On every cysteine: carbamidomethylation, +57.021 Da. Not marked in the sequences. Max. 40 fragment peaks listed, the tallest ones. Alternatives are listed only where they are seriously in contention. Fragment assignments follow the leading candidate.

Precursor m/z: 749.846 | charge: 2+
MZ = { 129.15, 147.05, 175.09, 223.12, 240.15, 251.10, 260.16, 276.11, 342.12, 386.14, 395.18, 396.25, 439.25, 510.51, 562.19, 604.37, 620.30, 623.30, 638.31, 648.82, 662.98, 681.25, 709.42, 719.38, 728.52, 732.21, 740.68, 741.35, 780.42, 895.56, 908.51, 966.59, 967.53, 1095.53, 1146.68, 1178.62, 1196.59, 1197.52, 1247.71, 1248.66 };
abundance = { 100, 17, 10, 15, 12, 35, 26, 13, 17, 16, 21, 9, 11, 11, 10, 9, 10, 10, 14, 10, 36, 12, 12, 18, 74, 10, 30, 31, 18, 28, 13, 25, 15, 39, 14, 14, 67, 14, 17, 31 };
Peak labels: 276.11 y2 +EK; 439.25 y3 +Y; 638.31 y6 +GAA; 709.42 y7 +A; 780.42 y8 +A; 895.56 y9 +D; 966.59 y10 +A; 1095.53 y11 +E; 1196.59 y12 +T; 662.98 y13++ +K; 175.09 b1 +(+43.01)-M; 604.37 b5; 719.38 b6 +D; 129.15 y1-H2O; 620.30 y6-H2O; 1178.62 y12-H2O; 386.14 b3-H2O; 147.05 a1 or y1; 740.68 p-H2O++; 967.53 y10 isotope; 1197.52 y12 isotope
Possible peptides:
  (+43.01)-MKTEADAAGAAYEK: 0.80
  something unlisted: 0.20
Observed mass: 1497.677 Da

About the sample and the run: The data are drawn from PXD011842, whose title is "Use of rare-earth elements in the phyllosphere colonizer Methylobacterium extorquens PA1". The analysed material came from Methylorubrum extorquens PA1. Recorded for this sample: strain: PA1; material: bacterial cells. The sample was digested using trypsin. Spectra were recorded on Orbitrap Fusion using HCD fragmentation. Fragments were measured at unit resolution, so match them within 0.5 m/z.